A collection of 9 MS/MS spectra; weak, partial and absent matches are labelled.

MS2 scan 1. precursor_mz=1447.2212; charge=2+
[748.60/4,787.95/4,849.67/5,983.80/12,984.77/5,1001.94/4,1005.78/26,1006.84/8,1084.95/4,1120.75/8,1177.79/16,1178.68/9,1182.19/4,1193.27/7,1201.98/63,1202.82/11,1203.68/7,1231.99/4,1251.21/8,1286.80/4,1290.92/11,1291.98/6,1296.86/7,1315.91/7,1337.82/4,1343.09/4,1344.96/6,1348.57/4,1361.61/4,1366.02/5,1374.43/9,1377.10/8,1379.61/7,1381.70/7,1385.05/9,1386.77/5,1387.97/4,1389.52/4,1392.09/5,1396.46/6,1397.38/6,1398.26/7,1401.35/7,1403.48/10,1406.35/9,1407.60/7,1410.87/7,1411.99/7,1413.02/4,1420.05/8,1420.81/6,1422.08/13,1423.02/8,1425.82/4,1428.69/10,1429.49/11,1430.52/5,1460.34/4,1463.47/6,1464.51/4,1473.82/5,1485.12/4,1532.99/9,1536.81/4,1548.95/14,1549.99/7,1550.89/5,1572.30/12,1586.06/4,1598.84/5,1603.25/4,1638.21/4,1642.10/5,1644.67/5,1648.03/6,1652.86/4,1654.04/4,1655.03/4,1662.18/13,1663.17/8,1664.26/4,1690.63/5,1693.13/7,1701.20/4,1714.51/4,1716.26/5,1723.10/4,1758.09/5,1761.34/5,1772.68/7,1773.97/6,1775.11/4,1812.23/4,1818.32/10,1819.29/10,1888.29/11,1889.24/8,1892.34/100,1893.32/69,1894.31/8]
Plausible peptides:
- FPFVPGLEGMGVIEELGDGVTGFSPGQR as its M+1 isotope: very low
- PFFVPGLEGMGVIEELGDGVTGFSPGQR as its M+1 isotope: very low
Peak identities, taking the likeliest candidate:
y24++	1201.98
y10+	1005.78
y12+	1177.79
y15+	1548.95
y16+	1662.18
y13+	1290.92
b18+	1888.29
y18+ isotope	1819.29
y18+	1818.32
y12+ isotope	1178.68
b18+ isotope	1889.24
y11+	1120.75
y14+	1420.05
y16+ isotope	1663.17
y10+ isotope	1006.84
y15+ isotope	1549.99
y13+ isotope	1291.98
b13+	1344.96
b16+	1716.26
y8+	849.67
b12+	1231.99
y7+	748.60

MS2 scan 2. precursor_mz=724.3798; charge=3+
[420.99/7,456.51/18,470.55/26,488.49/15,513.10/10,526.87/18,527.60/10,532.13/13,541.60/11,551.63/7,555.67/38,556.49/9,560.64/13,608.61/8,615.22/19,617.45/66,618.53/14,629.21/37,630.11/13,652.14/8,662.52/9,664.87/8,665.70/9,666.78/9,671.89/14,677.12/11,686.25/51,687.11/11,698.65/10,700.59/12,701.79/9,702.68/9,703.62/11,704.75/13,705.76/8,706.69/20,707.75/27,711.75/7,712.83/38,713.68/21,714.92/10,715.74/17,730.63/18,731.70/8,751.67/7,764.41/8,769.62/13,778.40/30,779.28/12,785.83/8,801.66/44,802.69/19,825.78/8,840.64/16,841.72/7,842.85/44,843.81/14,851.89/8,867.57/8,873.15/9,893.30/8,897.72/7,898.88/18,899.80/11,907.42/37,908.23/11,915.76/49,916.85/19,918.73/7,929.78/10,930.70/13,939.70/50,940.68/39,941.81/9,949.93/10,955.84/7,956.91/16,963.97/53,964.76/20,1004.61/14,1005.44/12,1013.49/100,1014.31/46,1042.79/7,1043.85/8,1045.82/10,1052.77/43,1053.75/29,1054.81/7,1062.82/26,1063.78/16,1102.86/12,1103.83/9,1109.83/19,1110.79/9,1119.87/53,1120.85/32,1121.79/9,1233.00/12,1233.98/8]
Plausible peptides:
- WAQHW(+31.99)VVIGFNALEEIVK: low
- W(+31.99)AQHWVVIGFNALEEIVK: very low
Peak identities, taking the likeliest candidate:
b17++	1013.49
y10+	1119.87
b16++	963.97
b11++	686.25
b7+	939.70
y8+	915.76
b14++	842.85
y7+	801.66
b8+	1052.77
b9++	555.67
b10++	629.21
b15++	907.42
y10+ isotope	1120.85
b8+ isotope	1053.75
y4-H2O+ or b7++	470.55
y9+	1062.82
y8+ isotope	916.85
y7+ isotope	802.69
b9+	1109.83
y6+	730.63
b6+	840.64
y9+ isotope	1063.78
y4+	488.49
y10++	560.64
y9++	532.13
y11+	1233.00
b9+ isotope	1110.79
y6+ isotope	731.70
y11+ isotope	1233.98
y8-H2O+	897.72
b6+ isotope	841.72
y10-H2O++	551.63
b6++	420.99

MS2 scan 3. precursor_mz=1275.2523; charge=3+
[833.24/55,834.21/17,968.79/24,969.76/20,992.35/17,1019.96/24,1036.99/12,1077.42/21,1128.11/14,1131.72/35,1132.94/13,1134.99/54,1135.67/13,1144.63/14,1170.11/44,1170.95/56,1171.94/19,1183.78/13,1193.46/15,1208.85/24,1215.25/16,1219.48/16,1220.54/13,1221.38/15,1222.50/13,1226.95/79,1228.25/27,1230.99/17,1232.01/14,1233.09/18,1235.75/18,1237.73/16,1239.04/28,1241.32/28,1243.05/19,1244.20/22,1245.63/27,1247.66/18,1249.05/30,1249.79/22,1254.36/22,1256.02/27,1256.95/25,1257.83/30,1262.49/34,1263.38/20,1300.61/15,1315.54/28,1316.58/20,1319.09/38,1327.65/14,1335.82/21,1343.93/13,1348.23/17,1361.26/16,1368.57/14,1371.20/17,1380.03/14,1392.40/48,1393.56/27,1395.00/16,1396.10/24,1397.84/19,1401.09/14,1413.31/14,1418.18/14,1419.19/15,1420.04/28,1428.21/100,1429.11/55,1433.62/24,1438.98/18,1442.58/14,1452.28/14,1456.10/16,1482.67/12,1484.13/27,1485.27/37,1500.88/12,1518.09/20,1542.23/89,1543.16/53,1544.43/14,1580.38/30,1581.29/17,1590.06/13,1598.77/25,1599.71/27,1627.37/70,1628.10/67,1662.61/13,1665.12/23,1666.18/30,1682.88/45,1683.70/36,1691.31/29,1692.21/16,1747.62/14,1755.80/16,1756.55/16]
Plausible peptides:
- GAALEQGLDIAM(+15.99)LALADDEEDPSAHQ(+0.98)GGAGAGGDDALQR as its M+1 isotope: very low
Peak identities:
y29++	1428.21
y31++	1542.23
y25++	1226.95
y33++	1627.37
y24++ or y35+++	1170.95
y23++	1134.99
y28++	1392.40
y27++	1319.09
y26++	1262.49
y34++	1691.31
y32++	1598.77
y21++	1019.96
y22++	1077.42
y35++	1755.80
y13+	1144.63
b22++ or y34+++	1128.11
b27++	1368.57

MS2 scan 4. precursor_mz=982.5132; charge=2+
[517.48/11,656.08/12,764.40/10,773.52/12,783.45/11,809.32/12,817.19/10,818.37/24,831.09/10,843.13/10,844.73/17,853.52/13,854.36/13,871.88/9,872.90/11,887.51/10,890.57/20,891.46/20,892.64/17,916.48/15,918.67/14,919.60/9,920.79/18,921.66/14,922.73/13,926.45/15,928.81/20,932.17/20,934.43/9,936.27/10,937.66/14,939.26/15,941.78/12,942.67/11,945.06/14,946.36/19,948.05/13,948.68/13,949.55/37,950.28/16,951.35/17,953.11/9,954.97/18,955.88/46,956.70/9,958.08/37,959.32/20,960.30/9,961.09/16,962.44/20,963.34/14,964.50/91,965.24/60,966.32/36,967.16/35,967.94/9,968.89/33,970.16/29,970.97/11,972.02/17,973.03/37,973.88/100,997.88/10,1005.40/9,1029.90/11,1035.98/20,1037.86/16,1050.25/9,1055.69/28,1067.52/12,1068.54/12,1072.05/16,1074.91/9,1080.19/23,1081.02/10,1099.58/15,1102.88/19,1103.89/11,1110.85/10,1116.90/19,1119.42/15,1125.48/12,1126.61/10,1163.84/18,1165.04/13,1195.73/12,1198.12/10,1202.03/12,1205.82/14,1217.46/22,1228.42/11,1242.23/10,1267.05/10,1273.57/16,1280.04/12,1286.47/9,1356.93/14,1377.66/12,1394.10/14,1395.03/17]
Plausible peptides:
- QEALKDDQNAFSVVIGTK as its M+1 isotope: low
Peak identities:
parent-NH3++	973.88
parent-H2O++	973.03
b7-NH3+	783.45
y5+	517.48

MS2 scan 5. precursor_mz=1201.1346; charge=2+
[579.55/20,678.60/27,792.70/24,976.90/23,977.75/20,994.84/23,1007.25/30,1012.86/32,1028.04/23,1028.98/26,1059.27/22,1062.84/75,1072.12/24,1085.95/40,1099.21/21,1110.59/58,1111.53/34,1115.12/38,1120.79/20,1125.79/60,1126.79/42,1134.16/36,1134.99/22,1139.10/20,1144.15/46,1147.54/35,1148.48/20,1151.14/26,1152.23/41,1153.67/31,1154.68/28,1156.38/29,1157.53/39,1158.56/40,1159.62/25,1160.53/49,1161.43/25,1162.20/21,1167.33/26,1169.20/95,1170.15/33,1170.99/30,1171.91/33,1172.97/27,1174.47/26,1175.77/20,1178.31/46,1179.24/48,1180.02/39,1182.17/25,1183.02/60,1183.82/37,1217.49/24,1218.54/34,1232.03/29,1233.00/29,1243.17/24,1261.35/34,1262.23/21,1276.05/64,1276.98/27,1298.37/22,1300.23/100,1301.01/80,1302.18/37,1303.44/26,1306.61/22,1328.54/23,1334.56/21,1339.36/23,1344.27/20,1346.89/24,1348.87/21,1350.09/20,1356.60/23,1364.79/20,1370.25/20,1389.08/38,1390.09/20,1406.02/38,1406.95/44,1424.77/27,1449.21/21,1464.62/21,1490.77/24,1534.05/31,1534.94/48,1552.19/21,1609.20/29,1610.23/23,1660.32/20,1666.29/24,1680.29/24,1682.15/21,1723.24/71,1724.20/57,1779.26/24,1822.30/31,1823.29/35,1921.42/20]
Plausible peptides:
- DGHAVVVGGGYIGLELAAVLTM(+15.99)NK as its M+1 isotope: very high
Modified residues: oxidation on M22
Order taken from the database: D1-V5, L14-E15, L16-A18, L20-K24
Peak identities:
y17+	1723.24
y12+	1276.05
b12+	1125.79
b13+	1183.02
y17+ isotope	1724.20
b15-H2O+	1406.95
b12+ isotope	1126.79
y13+	1389.08
b13+ isotope	1183.82
y18+ isotope	1823.29
b11+	1012.86
y18+	1822.30
y15+ or b17+	1609.20
b7+	678.60
y12+ isotope	1276.98
b18+	1680.29
b9+ or y7+	792.70
y16+	1666.29
b19+	1779.26
b11-H2O+	994.84
y9+	976.90
y14+	1552.19
b6+	579.55
y19+	1921.42
y13+ isotope	1390.09

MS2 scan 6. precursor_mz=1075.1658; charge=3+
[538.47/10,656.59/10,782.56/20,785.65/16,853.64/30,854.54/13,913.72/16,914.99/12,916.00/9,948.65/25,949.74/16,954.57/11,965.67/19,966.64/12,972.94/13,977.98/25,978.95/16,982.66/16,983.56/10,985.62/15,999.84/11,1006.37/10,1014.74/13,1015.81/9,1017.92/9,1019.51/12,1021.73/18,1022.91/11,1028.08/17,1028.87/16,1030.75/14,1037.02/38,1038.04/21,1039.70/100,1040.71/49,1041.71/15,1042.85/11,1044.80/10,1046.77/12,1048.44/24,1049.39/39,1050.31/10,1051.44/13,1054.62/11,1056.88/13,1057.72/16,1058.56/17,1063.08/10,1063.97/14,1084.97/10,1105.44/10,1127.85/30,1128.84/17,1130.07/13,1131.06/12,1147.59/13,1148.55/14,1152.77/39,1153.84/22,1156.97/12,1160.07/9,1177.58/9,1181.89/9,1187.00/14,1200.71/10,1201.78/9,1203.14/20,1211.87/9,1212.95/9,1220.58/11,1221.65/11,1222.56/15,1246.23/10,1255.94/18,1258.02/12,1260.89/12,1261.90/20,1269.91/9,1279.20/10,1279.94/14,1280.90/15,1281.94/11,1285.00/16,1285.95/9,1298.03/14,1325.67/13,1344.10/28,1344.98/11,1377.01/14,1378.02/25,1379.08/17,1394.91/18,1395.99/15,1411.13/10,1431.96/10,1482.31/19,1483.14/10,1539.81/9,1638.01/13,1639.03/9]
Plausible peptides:
- KIEDAVEQTIQW(+31.99)LDQNQLGEADEFEDK: high
Modified residues: dioxidation on W12
Error: -2.6 ppm
Order taken from the database: K1-V6, W12-L13, D14-Q15, D22-E23, F24-K27
Peak identities:
y9+	1039.70
y9+ isotope	1040.71
y17++	1049.39
y10+	1152.77
b10+	1127.85
y7+	853.64
b23++	1344.10
y10+ isotope	1153.84
y6+	782.56
y12+	1394.91
b11+	1255.94
b10+ isotope	1128.84
b8+	913.72
b7+	785.65
y8+	982.66
y21++	1285.00
y12+ isotope	1395.99
y11+	1280.90
y14+	1638.01
b16++	972.94
y7+ isotope	854.54
b9+	1014.74
y11+ isotope	1281.94
b6+	656.59
y8+ isotope	983.56
y4+	538.47
y14+ isotope	1639.03
b9+ isotope	1015.81

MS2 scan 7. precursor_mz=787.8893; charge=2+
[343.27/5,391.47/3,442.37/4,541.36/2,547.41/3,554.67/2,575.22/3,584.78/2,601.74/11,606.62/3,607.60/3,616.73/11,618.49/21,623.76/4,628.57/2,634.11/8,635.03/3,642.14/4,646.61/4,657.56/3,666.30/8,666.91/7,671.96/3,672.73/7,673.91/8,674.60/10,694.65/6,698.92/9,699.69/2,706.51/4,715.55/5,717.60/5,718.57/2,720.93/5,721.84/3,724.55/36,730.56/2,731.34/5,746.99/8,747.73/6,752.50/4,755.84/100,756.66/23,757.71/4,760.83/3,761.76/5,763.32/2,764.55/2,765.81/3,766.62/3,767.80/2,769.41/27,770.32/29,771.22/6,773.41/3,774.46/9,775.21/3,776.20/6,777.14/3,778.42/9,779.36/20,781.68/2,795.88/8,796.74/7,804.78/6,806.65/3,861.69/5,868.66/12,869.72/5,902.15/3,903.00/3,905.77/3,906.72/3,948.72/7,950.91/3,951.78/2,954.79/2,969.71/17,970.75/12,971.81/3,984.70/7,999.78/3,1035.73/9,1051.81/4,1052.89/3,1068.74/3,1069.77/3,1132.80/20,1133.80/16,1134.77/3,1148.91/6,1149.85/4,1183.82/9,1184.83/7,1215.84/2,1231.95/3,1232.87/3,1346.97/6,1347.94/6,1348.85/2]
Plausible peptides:
- NIDVYTSSFRPM(+15.99)K as its M+1 isotope: very high
Modified residues: oxidation on M12
Order taken from the database: N1-I2, P11-K13
Peak identities:
y9+	1132.80
y8+	969.71
y9+ isotope	1133.80
y8+ isotope	970.75
y7+	868.66
y10++	616.73
b10+	1183.82
parent-H2O++	778.42
y11++	673.91
b10+ isotope	1184.83
y11+	1346.97
y11+ isotope	1347.94
y5+	694.65
b3+	343.27
y7+ isotope	869.72
b6+	706.51
b4+	442.37
y10+	1231.95
y4+	547.41
y10+ isotope	1232.87
y6+	781.68

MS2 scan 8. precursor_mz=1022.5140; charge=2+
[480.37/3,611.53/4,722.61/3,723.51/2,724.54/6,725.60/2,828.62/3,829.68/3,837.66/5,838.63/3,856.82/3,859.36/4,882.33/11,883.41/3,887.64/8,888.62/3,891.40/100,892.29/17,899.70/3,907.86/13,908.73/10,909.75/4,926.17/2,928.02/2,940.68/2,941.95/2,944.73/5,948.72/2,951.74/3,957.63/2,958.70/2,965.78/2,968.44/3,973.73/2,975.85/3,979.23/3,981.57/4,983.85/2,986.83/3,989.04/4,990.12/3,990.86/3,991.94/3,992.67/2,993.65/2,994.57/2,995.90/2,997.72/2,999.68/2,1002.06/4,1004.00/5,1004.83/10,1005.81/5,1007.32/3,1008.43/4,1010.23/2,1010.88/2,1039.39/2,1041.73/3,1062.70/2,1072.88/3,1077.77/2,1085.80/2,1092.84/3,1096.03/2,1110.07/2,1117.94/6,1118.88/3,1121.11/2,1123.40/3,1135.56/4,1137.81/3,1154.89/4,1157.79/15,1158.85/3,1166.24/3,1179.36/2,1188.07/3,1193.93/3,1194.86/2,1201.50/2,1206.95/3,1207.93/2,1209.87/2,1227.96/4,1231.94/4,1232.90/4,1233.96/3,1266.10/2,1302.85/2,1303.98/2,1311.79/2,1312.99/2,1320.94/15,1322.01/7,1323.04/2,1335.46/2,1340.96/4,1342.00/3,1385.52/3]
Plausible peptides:
- YVPETLM(+15.99)TALADLEAAYR as its M+1 isotope: high
Modified residues: oxidation on M7
Order taken from the database: Y1-V2, P3-L6, A9-A11, L13-E14, A15-R18
Peak identities:
y16++	891.40
y16-H2O++	882.33
b9-H2O+ or y9-NH3+	1004.83
y7+	837.66
y12+	1340.96
y11+	1193.93
y12+ isotope	1342.00
y6+	722.61
y7+ isotope	838.63
y10+	1092.84
y4+	480.37
b11+	1206.95
b8+	951.74
y11+ isotope	1194.86
b11+ isotope	1207.93

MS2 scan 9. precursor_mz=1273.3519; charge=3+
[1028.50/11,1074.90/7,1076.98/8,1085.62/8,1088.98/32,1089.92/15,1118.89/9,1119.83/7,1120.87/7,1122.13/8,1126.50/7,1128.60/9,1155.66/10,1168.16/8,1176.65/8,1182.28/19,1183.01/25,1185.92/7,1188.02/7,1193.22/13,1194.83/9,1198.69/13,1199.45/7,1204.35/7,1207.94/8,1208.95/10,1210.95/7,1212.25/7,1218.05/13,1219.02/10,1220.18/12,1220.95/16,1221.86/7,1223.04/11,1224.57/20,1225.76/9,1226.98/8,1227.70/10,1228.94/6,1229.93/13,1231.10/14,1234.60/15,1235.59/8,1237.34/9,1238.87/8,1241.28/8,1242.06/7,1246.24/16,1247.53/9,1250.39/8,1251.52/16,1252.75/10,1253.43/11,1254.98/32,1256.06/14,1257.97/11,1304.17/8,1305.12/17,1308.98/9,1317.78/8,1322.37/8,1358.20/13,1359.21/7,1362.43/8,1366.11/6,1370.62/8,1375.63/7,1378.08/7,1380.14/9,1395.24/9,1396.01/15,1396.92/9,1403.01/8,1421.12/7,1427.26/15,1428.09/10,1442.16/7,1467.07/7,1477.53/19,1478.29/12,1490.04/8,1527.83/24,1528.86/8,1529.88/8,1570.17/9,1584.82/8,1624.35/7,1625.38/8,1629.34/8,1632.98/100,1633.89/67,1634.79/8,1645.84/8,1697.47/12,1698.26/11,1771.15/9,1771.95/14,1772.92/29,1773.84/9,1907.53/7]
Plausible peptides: none found

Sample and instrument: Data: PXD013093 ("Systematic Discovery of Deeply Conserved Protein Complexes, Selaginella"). organism=Selaginella moellendorffii. The peptides come from proteins digested with trypsin. Analysis was carried out on Orbitrap Fusion Lumos. Fragment m/z values are accurate only to about 0.5.